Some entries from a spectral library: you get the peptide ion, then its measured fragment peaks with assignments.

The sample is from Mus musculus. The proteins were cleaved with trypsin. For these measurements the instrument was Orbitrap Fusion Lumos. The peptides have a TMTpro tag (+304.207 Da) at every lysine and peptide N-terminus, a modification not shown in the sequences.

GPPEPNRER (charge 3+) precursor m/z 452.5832
	Peak: 112.087 / 5 [imm(R-NH3)]
	Peak: 116.070 / 2
	Peak: 118.105 / 3
	Peak: 155.081 / 3
	Peak: 158.092 / 3 [y1-NH3]
	Peak: 175.119 / 41 [y1]
	Peak: 195.112 / 3 [int. PP]
	Peak: 199.108 / 2 [int. PE-CO]
	Peak: 201.100 / 3
	Peak: 212.102 / 4 [int. PN]
	Peak: 227.102 / 6 [int. PE]
	Peak: 230.170 / 3
	Peak: 291.171 / 6
	Peak: 296.161 / 3
	Peak: 304.161 / 6 [y2]
	Peak: 305.214 / 7 [whole tag]
	Peak: 319.156 / 2
	Peak: 323.224 / 4
	Peak: 324.155 / 9 [int. PPE]
	Peak: 361.232 / 3
	Peak: 362.235 / 100 [b1]
	Peak: 368.203 / 3 [int. PNR]
	Peak: 443.235 / 3 [y3-NH3]
	Peak: 459.288 / 13 [b2]
	Peak: 497.246 / 6 [int. EPNR]
	Peak: 514.273 / 3
	Peak: 515.256 / 12
	Peak: 538.367 / 9
	Peak: 540.252 / 3
	Peak: 557.278 / 12 [y4-NH3]
	Peak: 594.299 / 3 [int. PEPNR]
	Peak: 597.802 / 13
	Peak: 611.325 / 12
	Peak: 613.387 / 4
	Peak: 629.335 / 10
	Peak: 637.304 / 6
	Peak: 654.330 / 63 [y5-NH3]
	Peak: 657.387 / 7 [a4]
	Peak: 671.357 / 77 [y5]
	Peak: 685.382 / 14 [b4]
	Peak: 693.489 / 7
	Peak: 697.503 / 6
	Peak: 723.342 / 3 [int. PEPNRE]
	Peak: 740.366 / 4
	Peak: 765.362 / 6
	Peak: 782.391 / 3 [y6-H2O]
	Peak: 783.372 / 8 [y6-NH3]
	Peak: 800.400 / 3 [y6]
	Peak: 820.393 / 3
	Peak: 837.417 / 10
	Peak: 855.428 / 6
	Peak: 880.425 / 33 [y7-NH3]
	Peak: 897.451 / 18 [y7]
	Peak: 934.471 / 6
	Peak: 952.479 / 5
	Peak: 977.478 / 35 [y8-NH3]
	Peak: 991.492 / 3
	Peak: 994.505 / 22 [y8]
	Peak: 1021.478 / 3
	Peak: 1034.501 / 6
	Peak: 1039.500 / 4
	Peak: 1051.522 / 8
	Peak: 1177.570 / 6
	Peak: 1195.597 / 29
Est. probability: 99%

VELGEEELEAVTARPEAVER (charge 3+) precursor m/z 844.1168
	Peak: 175.119 / 100 [y1]
	Peak: 230.170 / 48
	Peak: 233.180 / 18
	Peak: 243.134 / 14
	Peak: 298.119 / 15
	Peak: 305.214 / 37 [whole tag]
	Peak: 317.179 / 14
	Peak: 319.193 / 36
	Peak: 376.251 / 12
	Peak: 404.283 / 40 [b1]
	Peak: 418.299 / 29
	Peak: 451.320 / 76
	Peak: 465.300 / 13
	Peak: 468.279 / 13
	Peak: 474.267 / 28 [y4]
	Peak: 520.791 / 21
	Peak: 531.381 / 20
	Peak: 533.324 / 19 [b2]
	Peak: 578.384 / 13
	Peak: 580.361 / 18
	Peak: 592.291 / 13
	Peak: 599.831 / 12 [y11^2+]
	Peak: 600.333 / 31
	Peak: 604.361 / 20
	Peak: 646.412 / 16 [b3]
	Peak: 693.430 / 12
	Peak: 700.366 / 29 [y6]
	Peak: 723.425 / 15
	Peak: 741.424 / 12
	Peak: 821.375 / 14
	Peak: 832.477 / 22 [b5]
	Peak: 838.442 / 13 [p-NH3^3+]
	Peak: 839.113 / 14
	Peak: 850.438 / 14
	Peak: 866.474 / 15
	Peak: 911.530 / 22
	Peak: 995.514 / 18
	Peak: 999.513 / 14 [y18^2+]
	Peak: 1011.523 / 21 [y9-NH3]
	Peak: 1040.571 / 17
	Peak: 1055.534 / 13
	Peak: 1090.559 / 20 [b7]
	Peak: 1110.591 / 15 [y10-NH3]
	Peak: 1114.585 / 13
	Peak: 1158.661 / 18
	Peak: 1166.579 / 14
	Peak: 1185.604 / 28
	Peak: 1203.627 / 12 [b8]
	Peak: 1224.692 / 15
	Peak: 1440.777 / 17 [y13]
	Peak: 1514.864 / 19
	Peak: 1517.884 / 14
	Peak: 1519.895 / 13
	Peak: 1527.841 / 21
	Peak: 1528.901 / 13
	Peak: 1529.674 / 13
	Peak: 1532.842 / 24
	Peak: 1884.927 / 16 [y17]
	Peak: 1999.015 / 42
	Peak: 2128.073 / 28
	Peak: 2302.156 / 16
	Peak: 2353.176 / 17
	Peak: 2357.195 / 34
	Peak: 2371.197 / 64
Est. probability: 99%